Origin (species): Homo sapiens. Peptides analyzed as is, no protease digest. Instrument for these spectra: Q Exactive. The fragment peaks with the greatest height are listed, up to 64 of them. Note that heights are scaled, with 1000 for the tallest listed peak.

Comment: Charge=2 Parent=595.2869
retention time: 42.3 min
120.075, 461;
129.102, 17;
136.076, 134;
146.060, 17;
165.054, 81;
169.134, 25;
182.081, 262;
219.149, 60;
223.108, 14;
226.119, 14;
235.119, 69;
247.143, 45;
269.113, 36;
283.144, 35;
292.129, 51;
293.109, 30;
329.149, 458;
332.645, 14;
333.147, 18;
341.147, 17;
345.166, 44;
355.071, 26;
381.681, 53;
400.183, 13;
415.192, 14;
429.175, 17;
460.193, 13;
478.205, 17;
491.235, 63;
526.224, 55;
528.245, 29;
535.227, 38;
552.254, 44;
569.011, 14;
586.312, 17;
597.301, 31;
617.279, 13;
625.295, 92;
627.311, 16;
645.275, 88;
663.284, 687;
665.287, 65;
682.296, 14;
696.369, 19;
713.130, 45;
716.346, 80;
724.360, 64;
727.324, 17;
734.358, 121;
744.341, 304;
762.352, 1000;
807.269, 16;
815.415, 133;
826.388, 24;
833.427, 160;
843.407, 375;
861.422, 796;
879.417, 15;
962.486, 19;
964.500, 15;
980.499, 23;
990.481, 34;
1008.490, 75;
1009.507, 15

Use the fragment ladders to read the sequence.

The precursor has m/z 595.2869 and charge 2+, which gives a neutral mass of 1188.559 Da.

The b-ion series, read from the N-terminus, with a start of 1.007 (one proton):
b2 235.119: +234.112 = a mass that would fit A + Y, or F + S, or H + P
b4 478.205: +243.086 = a mass that would fit D + Q, or E + N, or G + W
b5 535.227: +57.022 = G
b6 663.284: +128.057 = Q
b7 762.352: +99.068 = V
b8 861.422: +99.070 = V
b9 1008.490: +147.068 = F
From: last b ion; to: whole peptide (MH+ - H2O); difference: 163.07 = Y

That gives (234.112 Da)(243.086 Da)GQVVFY; these steps do not settle the rest.

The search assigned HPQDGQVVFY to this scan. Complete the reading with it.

Gap 234.112 -> HP (234.112)
Gap 243.086 -> QD (243.086)
The whole peptide comes to 1188.556 Da, against 1188.559 measured.

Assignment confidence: firm, 99%
Annotated peaks: 182.081 y1; 329.149 y2; 235.119 b2; 478.205 b4; 535.227 b5; 663.284 b6; 762.352 b7; 381.681 b7++; 861.422 b8; 1008.490 b9; 345.166 b3-H2O; 460.193 b4-H2O; 645.275 b6-H2O; 744.341 b7-H2O; 843.407 b8-H2O; 990.481 b9-H2O; 734.358 a7; 833.427 a8; 980.499 a9; 219.149 int(VF-CO); 226.119 int(PQ); 247.143 int(VF); 341.147 int(PQD); 400.183 int(DGQV); 429.175 int(QDGQ); 526.224 int(PQDGQ); 625.295 int(PQDGQV); 136.076 imm Y